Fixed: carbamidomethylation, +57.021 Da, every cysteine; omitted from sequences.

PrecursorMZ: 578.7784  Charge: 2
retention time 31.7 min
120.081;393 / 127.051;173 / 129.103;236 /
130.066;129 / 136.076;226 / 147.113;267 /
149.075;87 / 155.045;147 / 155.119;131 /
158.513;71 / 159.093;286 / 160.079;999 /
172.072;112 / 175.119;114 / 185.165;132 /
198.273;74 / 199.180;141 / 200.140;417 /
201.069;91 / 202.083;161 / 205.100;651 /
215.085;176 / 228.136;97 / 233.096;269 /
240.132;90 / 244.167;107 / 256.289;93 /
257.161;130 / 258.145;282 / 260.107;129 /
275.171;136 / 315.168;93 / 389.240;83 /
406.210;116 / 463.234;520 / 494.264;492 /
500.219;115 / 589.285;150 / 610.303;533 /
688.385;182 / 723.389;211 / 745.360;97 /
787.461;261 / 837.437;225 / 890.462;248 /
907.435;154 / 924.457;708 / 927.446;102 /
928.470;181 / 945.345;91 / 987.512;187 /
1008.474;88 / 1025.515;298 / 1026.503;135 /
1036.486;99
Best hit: MTSNLFGMQK
Confidence: firm, 99%
Competing matches: -
Calculated mass: 1155.5417 Da
From protein: Uncharacterized protein YibQ (yibQ, P37691)
Position in protein: 128-137
Protein's organism: Escherichia coli
Observed mass: 1155.542 Da
Order not shown by the fragments: none
Peak assignments: 924.457: y8 | 205.100: a2 | 610.303: y5 | 463.234: y4 | 200.140: NL-CO internal | 120.081: imm F | 1025.515: y9 | 258.145: y2-NH3 | 233.096: b2 | 147.113: y1 | 129.103: y1-H2O | 837.437: y7 | 723.389: y6 | 215.085: b2-H2O | 202.083: SN internal | 907.435: y8-NH3 | 275.171: y2 | 257.161: y2-H2O | 260.107: MQ internal | 406.210: y3 | 228.136: NL internal | 315.168: SNL internal | 1008.474: y9-NH3

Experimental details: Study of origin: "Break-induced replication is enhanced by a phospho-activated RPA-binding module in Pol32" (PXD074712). The study's record names Escherichia coli and Saccharomyces cerevisiae. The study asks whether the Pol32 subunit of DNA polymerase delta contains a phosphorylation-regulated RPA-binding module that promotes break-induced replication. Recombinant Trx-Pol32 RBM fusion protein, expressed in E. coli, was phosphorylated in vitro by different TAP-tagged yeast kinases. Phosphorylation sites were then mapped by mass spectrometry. Experimental condition: material: recombinant Trx-Pol32 RBM (aa 248-264) fusion protein expressed in E. coli; treatment: in vitro kinase reaction with TAP-tagged Cka2. Digestion: trypsin. The instrument in this experiment was Orbitrap Exploris 480; ions were fragmented by HCD.